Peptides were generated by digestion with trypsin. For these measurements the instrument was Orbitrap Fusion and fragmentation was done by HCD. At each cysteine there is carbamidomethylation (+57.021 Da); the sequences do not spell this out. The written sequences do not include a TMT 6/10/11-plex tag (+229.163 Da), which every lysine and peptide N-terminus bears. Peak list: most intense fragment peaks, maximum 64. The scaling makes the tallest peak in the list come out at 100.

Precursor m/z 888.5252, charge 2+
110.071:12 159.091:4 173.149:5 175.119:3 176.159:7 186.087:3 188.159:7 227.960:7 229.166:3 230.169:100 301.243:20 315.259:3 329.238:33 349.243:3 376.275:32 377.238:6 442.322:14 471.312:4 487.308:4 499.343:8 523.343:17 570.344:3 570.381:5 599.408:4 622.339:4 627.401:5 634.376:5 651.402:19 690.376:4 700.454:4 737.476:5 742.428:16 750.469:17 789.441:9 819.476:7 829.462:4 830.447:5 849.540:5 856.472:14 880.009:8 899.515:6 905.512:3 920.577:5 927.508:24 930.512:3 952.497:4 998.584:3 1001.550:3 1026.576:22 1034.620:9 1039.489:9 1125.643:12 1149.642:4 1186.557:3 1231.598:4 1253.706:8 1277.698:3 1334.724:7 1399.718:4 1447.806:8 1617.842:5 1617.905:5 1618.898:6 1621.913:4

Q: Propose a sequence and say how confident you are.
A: VLGQDNAVVQFK
Estimated probability: 0.99

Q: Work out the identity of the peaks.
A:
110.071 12 unknown
159.091 4 unknown
173.149 5 unknown
175.119 3 unknown
176.159 7 unknown
186.087 3 internal-GQ
188.159 7 unknown
227.960 7 unknown
229.166 3 unknown
230.169 100 whole tag
301.243 20 a1
315.259 3 unknown
329.238 33 b1
349.243 3 unknown
376.275 32 y1
377.238 6 unknown
442.322 14 b2
471.312 4 unknown
487.308 4 unknown
499.343 8 b3
523.343 17 y2
570.344 3 unknown
570.381 5 unknown
599.408 4 a4
622.339 4 unknown
627.401 5 b4
634.376 5 y3-17
651.402 19 y3
690.376 4 unknown
700.454 4 unknown
737.476 5 unknown
742.428 16 b5
750.469 17 y4
789.441 9 unknown
819.476 7 unknown
829.462 4 unknown
830.447 5 unknown
849.540 5 y5
856.472 14 b6
880.009 8 prec-17(2+)
899.515 6 a7
905.512 3 unknown
920.577 5 y6
927.508 24 b7
930.512 3 unknown
952.497 4 unknown
998.584 3 a8
1001.550 3 unknown
1026.576 22 b8
1034.620 9 y7
1039.489 9 unknown
1125.643 12 b9
1149.642 4 y8
1186.557 3 unknown
1231.598 4 unknown
1253.706 8 b10
1277.698 3 y9
1334.724 7 y10
1399.718 4 unknown
1447.806 8 y11
1617.842 5 unknown
1617.905 5 unknown
1618.898 6 unknown
1621.913 4 unknown

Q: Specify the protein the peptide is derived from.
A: Small ubiquitin-related modifier (Sumo, O97102), residues 17 to 28.

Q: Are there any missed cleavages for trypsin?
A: Missed sites: 0.

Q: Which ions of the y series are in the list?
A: y1, y2, y3, y4, y5, y6, y7, y8, y9, y10 and y11.

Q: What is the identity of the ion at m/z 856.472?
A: m/z 856.472, ion b6, the first 6 residues (VLGQDN), charge 1+.